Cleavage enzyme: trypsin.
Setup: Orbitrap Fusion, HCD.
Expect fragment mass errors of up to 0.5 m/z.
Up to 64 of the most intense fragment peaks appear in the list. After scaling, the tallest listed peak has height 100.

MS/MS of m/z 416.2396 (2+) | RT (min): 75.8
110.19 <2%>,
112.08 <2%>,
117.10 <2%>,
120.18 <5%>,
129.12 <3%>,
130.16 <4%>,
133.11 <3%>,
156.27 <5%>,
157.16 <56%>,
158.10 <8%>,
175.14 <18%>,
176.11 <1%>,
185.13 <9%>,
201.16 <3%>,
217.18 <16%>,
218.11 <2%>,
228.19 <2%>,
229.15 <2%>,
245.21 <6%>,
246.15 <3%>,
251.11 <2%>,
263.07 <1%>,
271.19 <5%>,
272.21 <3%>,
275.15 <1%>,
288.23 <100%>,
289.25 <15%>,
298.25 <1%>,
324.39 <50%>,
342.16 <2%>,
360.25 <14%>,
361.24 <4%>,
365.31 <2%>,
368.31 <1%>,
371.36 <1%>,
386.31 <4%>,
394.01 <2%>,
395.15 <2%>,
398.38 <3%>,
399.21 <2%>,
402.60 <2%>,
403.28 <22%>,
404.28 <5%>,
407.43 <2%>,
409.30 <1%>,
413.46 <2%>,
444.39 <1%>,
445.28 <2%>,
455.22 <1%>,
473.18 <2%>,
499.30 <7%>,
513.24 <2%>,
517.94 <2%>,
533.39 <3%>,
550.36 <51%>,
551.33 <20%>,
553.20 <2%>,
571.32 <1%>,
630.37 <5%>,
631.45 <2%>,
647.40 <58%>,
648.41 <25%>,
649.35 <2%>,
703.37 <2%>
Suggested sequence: ALPFDLR (prob. 99%)
PTMs: none | Monoisotopic mass: 830.4650 Da | Share of listed intensity explained: 74% | Bond coverage: 5 of 6 | Measured neutral mass: 830.465 Da | Residues whose order the peaks leave open: A1-L2
Annotated peaks: y1 (175.14) | y2 (288.23) | y3 (403.28) | y4 (550.36) | y5 (647.40) | y5++ (324.39) | b2 (185.13) | y2-NH3 (271.19) | y3-NH3 (386.31) | y4-NH3 (533.39) | y5-NH3 (630.37) | a2 or y1-H2O (157.16) | imm. F (120.18) | y3 M+1 (404.28) | y4 M+1 (551.33) | y5-NH3 M+1 (631.45) | y5 M+1 (648.41)